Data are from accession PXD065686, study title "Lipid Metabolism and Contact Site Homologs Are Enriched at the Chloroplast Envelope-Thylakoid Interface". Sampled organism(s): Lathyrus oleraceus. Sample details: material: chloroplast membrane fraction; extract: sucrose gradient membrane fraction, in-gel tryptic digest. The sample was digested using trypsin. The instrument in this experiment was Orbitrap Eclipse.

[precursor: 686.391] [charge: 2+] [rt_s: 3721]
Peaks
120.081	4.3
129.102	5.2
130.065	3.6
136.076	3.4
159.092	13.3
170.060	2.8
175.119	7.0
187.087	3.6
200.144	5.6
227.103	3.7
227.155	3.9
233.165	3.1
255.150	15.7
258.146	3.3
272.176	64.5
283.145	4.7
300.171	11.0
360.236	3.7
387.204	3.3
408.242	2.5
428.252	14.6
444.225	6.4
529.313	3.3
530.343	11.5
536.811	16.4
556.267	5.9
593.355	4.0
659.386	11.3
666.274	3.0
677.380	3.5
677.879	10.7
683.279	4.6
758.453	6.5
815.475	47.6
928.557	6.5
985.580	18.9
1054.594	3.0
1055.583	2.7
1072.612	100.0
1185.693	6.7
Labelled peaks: 175.119 -> y1 | 360.236 -> y3 | 530.343 -> y5 | 659.386 -> y6 | 758.453 -> y7 | 815.475 -> y8 | 408.242 -> y8 2+ | 928.557 -> y9 | 985.580 -> y10 | 1072.612 -> y11 | 536.811 -> y11 2+ | 1185.693 -> y12 | 593.355 -> y12 2+ | 300.171 -> b2 | 387.204 -> b3 | 444.225 -> b4 | 1054.594 -> y11-H2O | 1055.583 -> y11-NH3 | 272.176 -> a2 | 677.380 -> precursor-H2O 2+ | 677.879 -> precursor-NH3 2+ | 258.146 -> int ISG | 159.092 -> imm W
Top hit: WISGIGVEGIGKR (prob. 99%)
Mods: none | Theoretical neutral mass: 1370.7670 Da | Precursor neutral mass: 1370.767 Da | Residues the ladder does not order: G9-I10, G11-K12